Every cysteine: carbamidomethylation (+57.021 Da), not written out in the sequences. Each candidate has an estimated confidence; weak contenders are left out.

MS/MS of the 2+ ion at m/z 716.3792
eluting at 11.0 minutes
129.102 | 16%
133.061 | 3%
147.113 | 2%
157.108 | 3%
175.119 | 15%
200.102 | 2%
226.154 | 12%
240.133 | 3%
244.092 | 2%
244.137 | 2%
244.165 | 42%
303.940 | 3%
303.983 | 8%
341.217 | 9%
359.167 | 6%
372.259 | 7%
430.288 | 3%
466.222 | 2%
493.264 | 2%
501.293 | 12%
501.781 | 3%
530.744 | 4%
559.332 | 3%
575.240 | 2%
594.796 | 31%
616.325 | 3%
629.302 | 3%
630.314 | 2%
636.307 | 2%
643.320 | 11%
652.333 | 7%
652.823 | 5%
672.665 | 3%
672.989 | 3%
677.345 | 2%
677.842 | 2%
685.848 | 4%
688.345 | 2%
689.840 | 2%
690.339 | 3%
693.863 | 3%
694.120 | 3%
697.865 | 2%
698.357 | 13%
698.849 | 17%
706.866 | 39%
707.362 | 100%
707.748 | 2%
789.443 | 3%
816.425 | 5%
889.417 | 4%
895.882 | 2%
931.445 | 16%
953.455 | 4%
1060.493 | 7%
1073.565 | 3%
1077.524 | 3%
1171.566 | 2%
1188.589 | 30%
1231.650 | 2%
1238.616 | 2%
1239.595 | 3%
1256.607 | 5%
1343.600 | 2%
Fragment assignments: 147.113 y1 | 244.165 y2 | 372.259 y3 | 501.293 y4 | 616.325 y5 | 1073.565 y9 | 244.137 b2 | 359.167 b3 | 575.240 b5 | 816.425 b7 | 931.445 b8 | 466.222 b8^2 | 1060.493 b9 | 530.744 b9^2 | 1188.589 b10 | 594.796 b10^2 | 643.320 b11^2 | 129.102 y1-H2O | 226.154 y2-H2O | 1171.566 b10-NH3 | 707.362 parent-H2O^2
Peptide: RSDSELKDEKPK 0.99
Mods: none
Elemental formula: C59H102N18O23
Precursor error: +5.1 ppm
Intensity explained: 60%
Bond coverage: 8 of 11
Protein: Regulator of nonsense transcripts 3B (UPF3B, Q9BZI7)
Measured neutral mass: 1430.744 Da

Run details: Organism: Homo sapiens. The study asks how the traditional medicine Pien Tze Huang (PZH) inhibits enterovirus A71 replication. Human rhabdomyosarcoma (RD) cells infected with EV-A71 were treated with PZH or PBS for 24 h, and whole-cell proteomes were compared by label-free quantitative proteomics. Sample conditions: run type: blank. Peptides were generated by digestion with trypsin. MS/MS on Q Exactive HF, fragmentation by HCD.